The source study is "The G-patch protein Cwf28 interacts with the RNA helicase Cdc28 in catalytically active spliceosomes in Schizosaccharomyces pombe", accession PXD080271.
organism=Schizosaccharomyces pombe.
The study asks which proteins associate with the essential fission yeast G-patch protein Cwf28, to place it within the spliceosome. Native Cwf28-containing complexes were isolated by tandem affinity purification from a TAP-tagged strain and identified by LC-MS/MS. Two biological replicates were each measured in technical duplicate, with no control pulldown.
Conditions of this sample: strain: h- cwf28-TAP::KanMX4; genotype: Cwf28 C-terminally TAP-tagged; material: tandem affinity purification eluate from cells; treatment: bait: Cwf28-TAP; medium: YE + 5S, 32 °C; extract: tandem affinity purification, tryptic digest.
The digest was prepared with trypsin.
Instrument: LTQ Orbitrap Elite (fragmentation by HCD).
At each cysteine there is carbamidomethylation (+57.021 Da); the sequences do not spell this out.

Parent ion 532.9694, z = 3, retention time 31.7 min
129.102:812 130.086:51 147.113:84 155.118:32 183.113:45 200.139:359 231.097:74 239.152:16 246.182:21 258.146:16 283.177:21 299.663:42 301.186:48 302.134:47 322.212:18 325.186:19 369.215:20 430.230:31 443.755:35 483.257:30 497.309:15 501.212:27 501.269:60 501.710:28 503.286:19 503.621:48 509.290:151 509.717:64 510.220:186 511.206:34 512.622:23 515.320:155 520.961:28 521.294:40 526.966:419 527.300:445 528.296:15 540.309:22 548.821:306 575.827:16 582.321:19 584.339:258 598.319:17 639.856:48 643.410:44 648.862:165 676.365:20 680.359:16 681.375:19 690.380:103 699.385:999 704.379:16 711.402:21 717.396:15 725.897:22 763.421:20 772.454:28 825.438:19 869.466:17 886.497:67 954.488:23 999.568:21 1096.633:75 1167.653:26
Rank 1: AKTEAPLNEKPATVK 99%
PTMs: none
Molecular formula: C70H121N19O23
Share of listed intensity explained: 88%
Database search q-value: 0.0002
Measured neutral mass: 1595.886 Da
Order not fixed by the main ion series: P11-T13
Fragment matches: 699.39 = y13++; 129.10 = y1-H2O+; 527.30 = prec-NH3+++; 526.97 = prec-H2O+++; 200.14 = b2+; 548.82 = y10++; 584.34 = y11++; 648.86 = y12++; 515.32 = y5+; 509.29 = y14+++; 690.38 = y13-H2O++; 147.11 = y1+; 1096.63 = y10+; 231.10 = internal-TE; 886.50 = y8+; 501.27 = b5+; 130.09 = y1-NH3+; 639.86 = y12-H2O++; 301.19 = b3+; 302.13 = internal-TEA; 183.11 = b2-NH3+; 643.41 = y6+; 299.66 = b6++; 443.76 = y8++; 430.23 = b4+; 483.26 = b5-H2O+; 772.45 = y7+; 954.49 = b9+; 540.31 = y10-NH3++; 725.90 = b14++; 283.18 = b3-H2O+; 246.18 = y2+; 711.40 = b7+; 676.37 = b13++; 369.22 = internal-PATV; 325.19 = internal-PLN; 582.32 = internal-PLNEK; 825.44 = b8+; 322.21 = y6++; 598.32 = b6+; 869.47 = y8-NH3+; 258.15 = internal-EK; 575.83 = y11-NH3++; 497.31 = y5-H2O+